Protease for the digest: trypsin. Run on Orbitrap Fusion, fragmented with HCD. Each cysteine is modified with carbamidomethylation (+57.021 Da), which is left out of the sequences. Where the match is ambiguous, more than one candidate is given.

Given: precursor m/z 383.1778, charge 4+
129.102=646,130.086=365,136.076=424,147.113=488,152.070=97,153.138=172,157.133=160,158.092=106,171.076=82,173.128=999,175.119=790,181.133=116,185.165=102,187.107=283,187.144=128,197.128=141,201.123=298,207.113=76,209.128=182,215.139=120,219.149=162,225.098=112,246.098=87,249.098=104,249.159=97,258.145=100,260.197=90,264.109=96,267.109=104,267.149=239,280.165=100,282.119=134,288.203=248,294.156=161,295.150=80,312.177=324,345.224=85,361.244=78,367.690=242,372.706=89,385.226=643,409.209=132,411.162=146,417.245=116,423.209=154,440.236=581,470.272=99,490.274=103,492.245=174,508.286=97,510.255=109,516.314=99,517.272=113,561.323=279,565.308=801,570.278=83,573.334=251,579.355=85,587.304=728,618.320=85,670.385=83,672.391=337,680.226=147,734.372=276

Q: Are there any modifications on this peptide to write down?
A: No, none to report.

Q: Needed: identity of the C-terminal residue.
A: Arginine (R).

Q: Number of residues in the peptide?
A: 13 residues long.

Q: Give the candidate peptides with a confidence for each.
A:
- GSHENGDVFFQHR (confidence 0.99)

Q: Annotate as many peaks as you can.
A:
* 175.119 = y(1)
* 312.177 = y(2)
* 440.236 = y(3)
* 587.304 = y(4)
* 294.156 = y(4)²⁺
* 734.372 = y(5)
* 367.690 = y(5)²⁺
* 282.119 = b(3)
* 411.162 = b(4)
* 158.092 = y(1)-NH3
* 295.150 = y(2)-NH3
* 423.209 = y(3)-NH3
* 570.278 = y(4)-NH3
* 264.109 = b(3)-H2O
* 680.226 = b(7)-NH3

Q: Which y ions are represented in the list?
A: y1, y2, y3, y4 and y5.

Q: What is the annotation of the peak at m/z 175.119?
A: m/z 175.119 represents y(1), namely the last residue (R), charge 1+.